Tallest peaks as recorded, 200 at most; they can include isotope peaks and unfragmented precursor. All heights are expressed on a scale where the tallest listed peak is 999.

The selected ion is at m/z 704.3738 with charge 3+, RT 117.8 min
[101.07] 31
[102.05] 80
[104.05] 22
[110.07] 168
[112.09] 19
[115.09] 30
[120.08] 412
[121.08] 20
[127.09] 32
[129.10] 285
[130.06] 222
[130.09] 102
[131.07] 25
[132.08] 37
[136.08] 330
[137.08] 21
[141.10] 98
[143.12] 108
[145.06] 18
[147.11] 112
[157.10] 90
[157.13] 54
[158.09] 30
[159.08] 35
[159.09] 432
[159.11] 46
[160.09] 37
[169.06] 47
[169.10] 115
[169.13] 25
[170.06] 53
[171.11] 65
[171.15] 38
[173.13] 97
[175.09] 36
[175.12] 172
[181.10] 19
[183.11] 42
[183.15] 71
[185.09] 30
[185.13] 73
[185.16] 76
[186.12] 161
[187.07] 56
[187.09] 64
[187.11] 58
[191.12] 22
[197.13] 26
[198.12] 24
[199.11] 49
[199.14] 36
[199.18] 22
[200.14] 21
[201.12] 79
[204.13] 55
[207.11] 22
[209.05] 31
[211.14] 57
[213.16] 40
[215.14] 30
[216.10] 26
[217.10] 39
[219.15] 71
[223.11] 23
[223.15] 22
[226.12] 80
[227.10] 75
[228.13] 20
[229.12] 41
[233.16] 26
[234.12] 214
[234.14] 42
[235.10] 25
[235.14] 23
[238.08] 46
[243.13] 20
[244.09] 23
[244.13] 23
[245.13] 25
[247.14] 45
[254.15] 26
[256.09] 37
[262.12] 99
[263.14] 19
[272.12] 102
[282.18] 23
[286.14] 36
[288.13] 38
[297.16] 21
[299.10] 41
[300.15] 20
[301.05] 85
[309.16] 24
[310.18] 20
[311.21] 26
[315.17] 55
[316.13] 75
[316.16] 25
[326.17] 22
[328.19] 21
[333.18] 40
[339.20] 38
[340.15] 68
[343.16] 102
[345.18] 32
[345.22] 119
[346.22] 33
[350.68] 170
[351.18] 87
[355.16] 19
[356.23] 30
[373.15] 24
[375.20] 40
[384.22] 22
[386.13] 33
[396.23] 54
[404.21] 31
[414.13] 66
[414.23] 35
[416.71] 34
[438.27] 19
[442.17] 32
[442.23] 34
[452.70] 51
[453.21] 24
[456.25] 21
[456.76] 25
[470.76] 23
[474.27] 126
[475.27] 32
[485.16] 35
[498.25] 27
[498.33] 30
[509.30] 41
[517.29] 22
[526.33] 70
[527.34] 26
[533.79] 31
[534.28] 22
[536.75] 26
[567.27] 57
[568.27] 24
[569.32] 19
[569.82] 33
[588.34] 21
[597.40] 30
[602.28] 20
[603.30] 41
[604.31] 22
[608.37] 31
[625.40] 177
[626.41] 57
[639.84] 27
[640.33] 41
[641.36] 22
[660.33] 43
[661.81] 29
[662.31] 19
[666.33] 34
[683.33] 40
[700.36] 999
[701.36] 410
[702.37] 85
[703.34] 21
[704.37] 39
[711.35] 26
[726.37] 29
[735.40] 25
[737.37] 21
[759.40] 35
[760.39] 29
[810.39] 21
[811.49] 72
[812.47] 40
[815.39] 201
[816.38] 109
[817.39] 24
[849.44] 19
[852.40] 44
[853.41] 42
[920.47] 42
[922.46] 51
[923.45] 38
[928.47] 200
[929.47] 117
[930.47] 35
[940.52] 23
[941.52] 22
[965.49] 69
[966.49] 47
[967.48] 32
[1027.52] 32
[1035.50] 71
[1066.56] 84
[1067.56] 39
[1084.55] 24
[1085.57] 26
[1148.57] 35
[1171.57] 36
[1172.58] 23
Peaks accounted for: 175.12 y(1) +R, 345.22 y(3) +GI, 474.27 y(4) +E, 603.30 y(5) +E, 700.36 y(6) +P, 350.68 y(6)^2, 815.39 y(7) +D, 928.47 y(8) +L, 171.11 b(2) +GI, 356.23 b(3) +K[Carbamidomethyl], 526.33 b(5) +GL, 625.40 b(6) +V, 940.52 b(8) +WE, 470.76 b(8)^2, 158.09 y(1)-NH3, 456.25 y(4)-H2O, 683.33 y(6)-NH3, 339.20 b(3)-NH3, 396.23 b(4)-NH3, 198.12 b(4)-H2O^2, 509.30 b(5)-NH3, 608.37 b(6)-NH3, 1066.56 b(10)-H2O, 533.79 b(10)-H2O^2, 534.28 b(10)-NH3^2, 143.12 a(2), 704.37 p^3, 226.12 GSV-H2O internal, 244.13 GSV internal, 300.15 EGI internal, 326.17 LDP internal, 373.15 WEG internal, 102.05 immonium E, 112.09 immonium R-NH3, 159.09 immonium W, 160.09 immonium W M+1, 346.22 y(3) M+1, 351.18 y(6)^2 M+1, 475.27 y(4) M+1, 527.34 b(5) M+1, 604.31 y(5) M+1, 626.41 b(6) M+1, 701.36 y(6) M+1, 702.37 y(6) M+2, 816.38 y(7) M+1, 817.39 y(7) M+2, 929.47 y(8) M+1, 941.52 b(8) M+1, 1067.56 b(10)-H2O M+1
Likeliest peptide: GIK[Carbamidomethyl]GLVWEGSVLDPEEGIR
Assignment confidence: 70%
Not ruled out: none in contention

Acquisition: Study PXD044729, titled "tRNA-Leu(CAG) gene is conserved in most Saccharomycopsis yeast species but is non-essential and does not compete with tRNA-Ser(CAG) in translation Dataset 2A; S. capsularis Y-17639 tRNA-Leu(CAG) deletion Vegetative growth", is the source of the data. Organism of origin: Saccharomycopsis capsularis. The study asks whether the conserved tRNA-Leu(CAG) gene in Saccharomycopsis yeasts, which translate CUG as serine, contributes to leucine translation at CUG codons. This dataset covers proteomics of an S. capsularis strain with the single tRNA-Leu(CAG) gene deleted, grown vegetatively, to check the amino acid identity at CUG sites. Conditions of this sample: strain: NRRL Y-17639; genotype: tRNA-Leu(CAG) deletion; material: cells; medium: YPD agar; time: 3 days vegetative growth. enzyme=trypsin. The fragmentation method was HCD, and the measurements were made on Q Exactive.